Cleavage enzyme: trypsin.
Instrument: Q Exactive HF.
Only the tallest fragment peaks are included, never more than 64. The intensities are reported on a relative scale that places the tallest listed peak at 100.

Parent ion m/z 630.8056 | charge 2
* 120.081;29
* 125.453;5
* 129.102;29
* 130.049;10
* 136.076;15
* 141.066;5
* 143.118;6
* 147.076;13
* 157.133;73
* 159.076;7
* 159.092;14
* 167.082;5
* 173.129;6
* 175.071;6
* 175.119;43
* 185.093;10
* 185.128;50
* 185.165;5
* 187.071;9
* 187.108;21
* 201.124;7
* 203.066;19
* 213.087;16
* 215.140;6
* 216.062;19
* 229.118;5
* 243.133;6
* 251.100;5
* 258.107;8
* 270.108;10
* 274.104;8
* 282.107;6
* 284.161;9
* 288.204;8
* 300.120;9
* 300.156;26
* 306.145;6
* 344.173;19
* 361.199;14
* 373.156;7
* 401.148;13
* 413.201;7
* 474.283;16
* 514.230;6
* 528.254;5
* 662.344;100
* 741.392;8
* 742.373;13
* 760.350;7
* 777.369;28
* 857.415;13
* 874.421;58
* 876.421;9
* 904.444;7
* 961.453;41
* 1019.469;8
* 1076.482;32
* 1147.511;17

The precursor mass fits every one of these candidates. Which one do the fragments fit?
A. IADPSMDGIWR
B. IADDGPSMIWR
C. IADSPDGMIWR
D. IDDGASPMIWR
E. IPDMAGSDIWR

Answer: C

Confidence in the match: 0.99
Ions assigned: 157.133 a2, 159.076 internal AD-28, 159.092 imm. W, 167.082 internal SP-18, 175.071 internal DS-28, 175.119 y1, 185.093 internal SP, 185.128 b2, 187.071 internal AD, 203.066 internal DS, 213.087 internal PD, 270.108 internal PDG, 274.104 internal ADS, 282.107 internal DSP-18, 300.120 internal DSP, 300.156 b3, 344.173 y2-17, 361.199 y2, 401.148 internal PDGM, 474.283 y3, 514.230 internal PDGMI, 662.344 y5, 760.350 y6-17, 777.369 y6, 874.421 y7, 961.453 y8, 1076.482 y9, 1147.511 y10